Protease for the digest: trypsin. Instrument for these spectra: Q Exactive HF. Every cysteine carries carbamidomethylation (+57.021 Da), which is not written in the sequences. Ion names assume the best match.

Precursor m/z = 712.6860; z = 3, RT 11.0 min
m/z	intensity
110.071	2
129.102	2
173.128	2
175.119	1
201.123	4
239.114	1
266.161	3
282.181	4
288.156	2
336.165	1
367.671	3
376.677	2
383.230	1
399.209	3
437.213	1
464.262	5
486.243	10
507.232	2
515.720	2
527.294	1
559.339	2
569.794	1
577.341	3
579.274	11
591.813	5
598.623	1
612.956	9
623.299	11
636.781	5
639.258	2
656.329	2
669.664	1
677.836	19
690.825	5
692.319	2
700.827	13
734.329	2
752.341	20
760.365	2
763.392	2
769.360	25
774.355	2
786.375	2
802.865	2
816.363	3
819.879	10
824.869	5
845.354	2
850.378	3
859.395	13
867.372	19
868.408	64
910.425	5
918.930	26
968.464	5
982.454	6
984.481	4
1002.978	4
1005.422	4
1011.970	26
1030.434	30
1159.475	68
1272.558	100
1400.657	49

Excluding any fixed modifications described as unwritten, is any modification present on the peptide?
No, there is none to report.

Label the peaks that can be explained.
{"y1": 175.12, "y3": 399.21, "y4": 486.24, "y5": 623.30, "y6": 752.34, "y6^2+": 376.68, "y7": 867.37, "y8": 1030.43, "y8^2+": 515.72, "y9": 1159.48, "y10": 1272.56, "y10^2+": 636.78, "y11": 1400.66, "y11^2+": 700.83, "y12^2+": 769.36, "y13^2+": 819.88, "y14^2+": 868.41, "y15^2+": 918.93, "y15^3+": 612.96, "y16^2+": 968.46, "y17^2+": 1011.97, "b2": 201.12, "y6-H2O": 734.33, "y6-H2O^2+": 367.67, "y11-NH3^2+": 692.32, "y12-H2O^2+": 760.37, "y14-H2O^2+": 859.40, "y15-NH3^2+": 910.43, "y17-H2O^2+": 1002.98, "b3-H2O": 282.18, "b4-H2O": 383.23, "a2": 173.13, "internal TH": 239.11, "internal HK": 266.16, "internal SVT": 288.16, "internal PTH": 336.17, "internal TPTH": 437.21, "internal PTHK": 464.26, "internal PTHKI": 577.34, "immonium H": 110.07}

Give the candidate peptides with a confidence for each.
  LSVTPTHKIEYDEHSHSR, confident